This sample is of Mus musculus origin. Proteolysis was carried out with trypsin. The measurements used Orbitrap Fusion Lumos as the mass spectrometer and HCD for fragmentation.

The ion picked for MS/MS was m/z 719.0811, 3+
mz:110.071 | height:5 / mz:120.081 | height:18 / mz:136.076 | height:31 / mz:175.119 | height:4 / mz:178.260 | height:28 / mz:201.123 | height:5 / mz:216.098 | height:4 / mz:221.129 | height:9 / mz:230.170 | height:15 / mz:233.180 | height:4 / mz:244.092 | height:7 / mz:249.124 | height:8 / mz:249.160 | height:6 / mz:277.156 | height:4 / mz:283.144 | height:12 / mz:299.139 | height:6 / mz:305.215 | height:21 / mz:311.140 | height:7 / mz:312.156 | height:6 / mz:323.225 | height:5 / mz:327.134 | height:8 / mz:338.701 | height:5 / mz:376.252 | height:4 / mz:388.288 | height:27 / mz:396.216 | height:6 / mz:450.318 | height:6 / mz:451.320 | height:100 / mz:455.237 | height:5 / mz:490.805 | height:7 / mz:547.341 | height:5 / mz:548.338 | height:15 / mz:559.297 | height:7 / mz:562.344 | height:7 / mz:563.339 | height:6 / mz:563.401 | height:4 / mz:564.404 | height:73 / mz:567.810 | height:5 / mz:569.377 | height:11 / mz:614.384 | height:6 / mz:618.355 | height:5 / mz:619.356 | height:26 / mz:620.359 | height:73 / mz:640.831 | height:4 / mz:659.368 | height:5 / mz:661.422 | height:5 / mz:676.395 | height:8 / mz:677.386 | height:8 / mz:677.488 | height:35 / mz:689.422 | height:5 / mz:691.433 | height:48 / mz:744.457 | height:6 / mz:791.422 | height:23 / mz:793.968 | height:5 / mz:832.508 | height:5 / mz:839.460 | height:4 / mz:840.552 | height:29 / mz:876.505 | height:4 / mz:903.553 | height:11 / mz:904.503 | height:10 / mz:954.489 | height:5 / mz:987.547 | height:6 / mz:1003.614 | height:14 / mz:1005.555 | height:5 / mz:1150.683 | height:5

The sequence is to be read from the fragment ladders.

Given a precursor m/z of 719.0811 and a charge of 3+, the neutral mass equals 2154.221 Da.

We read the y series from the C-terminus, starting from water plus a proton (19.018):
y1 451.320: +432.302 = K(+304.21)
y2 564.404: +113.084 = L/I
y3 677.488: +113.084 = L/I
y4 840.552: +163.064 = Y
y5 1003.614: +163.062 = Y
y6 1150.683: +147.069 = F
Subtract the last y ion from the whole peptide (MH+): 1004.55 = an unread stretch

b series, N-terminal residue first, counted from a proton (1.007):
b2 244.092: +243.085 = tentatively D + Q, or E + N, or G + W, order unknown
b3 676.395: +432.303 = K(+304.21)
b4 791.422: +115.027 = D
b5 904.503: +113.081 = L/I
b6 1005.555: +101.052 = T

These singly charged ions give only part of the sequence: <243.085>K[TMTpro]DLTFYYLLK[TMTpro]. Any L could be I.

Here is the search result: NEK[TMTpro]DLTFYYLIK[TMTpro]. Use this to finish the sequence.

243.085 = NE (calculated 243.086)
Its calculated mass is 2154.222 Da, and the precursor gives 2154.221.

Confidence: very high, 99%
Assigned peaks: 451.320 -> y1; 564.404 -> y2; 677.488 -> y3; 136.076 -> Y immonium; 840.552 -> y4; 791.422 -> b4; 305.215 -> cleaved tag; 120.081 -> F immonium; 548.338 -> int. K[TMTpro]D; 1003.614 -> y5; 283.144 -> int. FY-CO; 904.503 -> b5; 221.129 -> int. TF-CO; 249.124 -> int. TF; 327.134 -> int. YY; 676.395 -> b3; 244.092 -> b2; 311.140 -> int. FY; 299.139 -> int. YY-CO; 249.160 -> int. YL-CO; 396.216 -> b4 2+; 987.547 -> b6-H2O; 1005.555 -> b6; 1150.683 -> y6; 567.810 -> b7-H2O 2+; 659.368 -> b3-NH3; 338.701 -> b3 2+; 661.422 -> int. K[TMTpro]DL; 876.505 -> a5; 216.098 -> a2; 277.156 -> int. YL